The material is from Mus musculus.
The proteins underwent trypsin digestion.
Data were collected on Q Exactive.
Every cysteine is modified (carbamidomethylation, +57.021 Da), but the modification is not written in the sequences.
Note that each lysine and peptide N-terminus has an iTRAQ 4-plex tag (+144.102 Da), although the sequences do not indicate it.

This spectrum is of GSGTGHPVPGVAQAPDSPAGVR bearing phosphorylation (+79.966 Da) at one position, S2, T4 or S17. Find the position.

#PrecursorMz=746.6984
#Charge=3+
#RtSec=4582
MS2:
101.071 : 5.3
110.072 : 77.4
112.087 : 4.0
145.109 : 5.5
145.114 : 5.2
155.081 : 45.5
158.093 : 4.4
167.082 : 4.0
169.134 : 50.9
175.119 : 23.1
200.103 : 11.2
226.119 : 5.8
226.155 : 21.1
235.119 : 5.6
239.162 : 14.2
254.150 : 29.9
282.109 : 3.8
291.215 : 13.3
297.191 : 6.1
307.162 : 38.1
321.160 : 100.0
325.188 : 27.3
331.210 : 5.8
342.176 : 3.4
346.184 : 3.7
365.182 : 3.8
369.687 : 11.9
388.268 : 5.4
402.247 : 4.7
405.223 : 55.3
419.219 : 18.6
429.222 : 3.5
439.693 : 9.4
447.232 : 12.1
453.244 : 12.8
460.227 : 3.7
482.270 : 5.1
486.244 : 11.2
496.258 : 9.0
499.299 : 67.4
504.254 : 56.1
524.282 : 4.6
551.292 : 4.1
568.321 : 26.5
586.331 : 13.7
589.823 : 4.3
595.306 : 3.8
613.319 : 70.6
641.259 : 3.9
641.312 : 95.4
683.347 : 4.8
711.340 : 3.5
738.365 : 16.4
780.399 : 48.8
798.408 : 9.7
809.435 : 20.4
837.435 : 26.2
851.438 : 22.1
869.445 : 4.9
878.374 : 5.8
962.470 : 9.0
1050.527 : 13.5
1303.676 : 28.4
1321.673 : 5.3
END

When tested against b6²⁺ at 321.160, b5 at 504.254 and b6 at 641.312, the placement at S17 holds and the placement at T4 does not. Placement on S17 fits b6²⁺ at 321.160, b5 at 504.254 and b6 at 641.312; placement on S2 does not. Site: S17. Peptide: GSGTGHPVPGVAQAPDS[Phospho]PAGVR.

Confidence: confident
Ion assignments:
175.119 y1
331.210 y3
402.247 y4
499.299 y5
878.374 y8
439.693 y8²⁺
346.184 b3
447.232 b4
504.254 b5
641.312 b6
321.160 b6²⁺
738.365 b7
369.687 b7²⁺
837.435 b8
419.219 b8²⁺
496.258 b10²⁺
158.093 y1-NH3
482.270 y5-NH3
568.321 y6-H3PO4
683.347 y7-H3PO4
342.176 y7-H3PO4²⁺
780.399 y8-H3PO4
851.438 y9-H3PO4
1050.527 y11-H3PO4
1303.676 y14-H3PO4
429.222 b4-H2O
486.244 b5-H2O
613.319 a6
809.435 a8
155.081 int PG
200.103 int AQ
226.119 int PAG
235.119 int HP
254.150 int VPG
325.188 int PGVA
453.244 int PGVAQ
524.282 int PGVAQA
101.071 immonium Q
110.072 immonium H
112.087 immonium R-NH3
145.109 cleaved tag